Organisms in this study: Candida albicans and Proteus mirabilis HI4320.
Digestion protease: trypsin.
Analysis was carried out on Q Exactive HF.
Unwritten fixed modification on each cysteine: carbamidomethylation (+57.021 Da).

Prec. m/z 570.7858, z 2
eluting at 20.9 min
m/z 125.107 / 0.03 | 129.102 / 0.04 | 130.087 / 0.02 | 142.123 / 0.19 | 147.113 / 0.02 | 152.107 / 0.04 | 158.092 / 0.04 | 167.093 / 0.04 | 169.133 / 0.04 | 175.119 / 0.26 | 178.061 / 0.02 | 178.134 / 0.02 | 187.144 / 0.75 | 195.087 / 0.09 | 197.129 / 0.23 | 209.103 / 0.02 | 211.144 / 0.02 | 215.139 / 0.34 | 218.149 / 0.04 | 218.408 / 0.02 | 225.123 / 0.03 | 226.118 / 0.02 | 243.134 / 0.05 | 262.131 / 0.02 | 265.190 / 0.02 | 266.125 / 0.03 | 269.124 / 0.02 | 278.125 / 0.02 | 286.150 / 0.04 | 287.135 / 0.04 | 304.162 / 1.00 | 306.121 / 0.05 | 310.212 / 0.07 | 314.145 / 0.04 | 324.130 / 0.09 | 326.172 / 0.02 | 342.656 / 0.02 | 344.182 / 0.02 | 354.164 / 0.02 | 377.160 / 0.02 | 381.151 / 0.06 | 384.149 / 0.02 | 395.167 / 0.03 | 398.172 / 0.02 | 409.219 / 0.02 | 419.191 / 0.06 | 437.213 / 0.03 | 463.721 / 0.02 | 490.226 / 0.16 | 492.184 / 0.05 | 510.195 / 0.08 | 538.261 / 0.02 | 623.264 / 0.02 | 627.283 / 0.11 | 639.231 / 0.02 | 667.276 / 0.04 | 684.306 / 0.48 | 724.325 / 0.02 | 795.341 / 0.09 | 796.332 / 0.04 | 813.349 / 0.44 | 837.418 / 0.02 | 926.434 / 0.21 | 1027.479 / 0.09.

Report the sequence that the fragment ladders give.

The precursor ion at m/z 570.7858 carries charge 2+, so its neutral mass is 1139.557 Da.

The y series goes from the C-terminus, and its starting value is water plus a proton (19.018):
y1 175.119: +156.101 = R
y2 304.162: +129.043 = E
y3 419.191: +115.029 = D
y4 490.226: +71.035 = A
y5 627.283: +137.057 = H
y6 684.306: +57.023 = G
y7 813.349: +129.043 = E
y8 926.434: +113.085 = L/I
y9 1027.479: +101.045 = T
From: last y ion; to: whole peptide (MH+); difference: 113.09 = L/I

b series, N-terminal residue first, counted from a proton (1.007):
b2 215.139: +214.132 = a gap that may be L/I + T (this step gives no order)
b? 837.418: +622.279 = a stretch of undetermined residues
Subtracting water and the last b ion from MH+: 285.14 = a gap that may be E + R, or V + W (this step gives no order)

Assigned peptide ITIEGHADER, theoretical mass 1139.557 Da. Telling L from I takes more than these masses.

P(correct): 0.99
Assigned peaks:
| m/z | ion |
|---|---|
| 158.09 | y1-NH3 |
| 167.09 | GH-CO internal |
| 175.12 | y1 |
| 187.14 | a2 |
| 195.09 | GH internal |
| 197.13 | b2-H2O |
| 209.10 | HA internal |
| 215.14 | b2 |
| 225.12 | IE-H2O internal |
| 243.13 | IE internal |
| 266.13 | GHA internal |
| 286.15 | y2-H2O |
| 287.14 | y2-NH3 |
| 304.16 | y2 |
| 306.12 | EGH-H2O internal |
| 310.21 | b3-H2O |
| 314.15 | y5++ |
| 324.13 | EGH internal |
| 326.17 | TIE-H2O internal |
| 342.66 | y6++ |
| 344.18 | TIE internal |
| 381.15 | GHAD internal |
| 395.17 | EGHA internal |
| 398.17 | y7-H2O++ |
| 419.19 | y3 |
| 437.21 | IEGH internal |
| 463.72 | y8++ |
| 490.23 | y4 |
| 627.28 | y5 |
| 667.28 | y6-NH3 |
| 684.31 | y6 |
| 795.34 | y7-H2O |
| 813.35 | y7 |
| 837.42 | b8 |
| 926.43 | y8 |
| 1027.48 | y9 |